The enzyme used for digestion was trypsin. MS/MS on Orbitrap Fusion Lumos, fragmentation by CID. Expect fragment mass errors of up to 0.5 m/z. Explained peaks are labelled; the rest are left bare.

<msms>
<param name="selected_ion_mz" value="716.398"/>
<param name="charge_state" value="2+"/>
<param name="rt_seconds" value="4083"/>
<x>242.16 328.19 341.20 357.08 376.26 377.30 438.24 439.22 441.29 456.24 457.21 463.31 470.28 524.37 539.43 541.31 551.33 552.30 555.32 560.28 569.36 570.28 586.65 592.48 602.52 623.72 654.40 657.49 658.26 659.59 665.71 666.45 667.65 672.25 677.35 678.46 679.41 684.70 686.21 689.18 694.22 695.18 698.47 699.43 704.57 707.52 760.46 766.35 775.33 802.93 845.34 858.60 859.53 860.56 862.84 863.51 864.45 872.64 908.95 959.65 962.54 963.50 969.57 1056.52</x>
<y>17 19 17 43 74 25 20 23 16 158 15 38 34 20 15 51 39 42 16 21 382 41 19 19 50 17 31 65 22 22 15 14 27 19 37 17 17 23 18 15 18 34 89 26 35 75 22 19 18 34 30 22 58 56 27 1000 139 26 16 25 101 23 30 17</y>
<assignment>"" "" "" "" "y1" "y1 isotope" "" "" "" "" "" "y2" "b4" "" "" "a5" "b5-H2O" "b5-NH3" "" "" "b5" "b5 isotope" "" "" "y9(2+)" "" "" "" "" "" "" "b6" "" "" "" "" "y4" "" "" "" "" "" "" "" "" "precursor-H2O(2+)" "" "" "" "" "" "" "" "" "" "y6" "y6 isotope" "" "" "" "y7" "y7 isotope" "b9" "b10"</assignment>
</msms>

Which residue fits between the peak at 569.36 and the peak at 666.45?
The match is proline (P): gap 97.09, residue mass 97.05.

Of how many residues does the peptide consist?
A total of 11 residues.

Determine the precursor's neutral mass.
Neutral mass: 1430.781 Da; formula: (m/z − 1.00728) × 2.

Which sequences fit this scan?
1. IDLQVPSSESK[TMT6plex] (prob. 99%)

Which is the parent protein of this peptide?
RNA polymerase-associated protein RTF1 homolog (RTF1, Q92541), residues 668 to 678.

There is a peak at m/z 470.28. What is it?
The signal at m/z 470.28 corresponds to b4, namely the first 4 residues (IDLQ), charge 1+.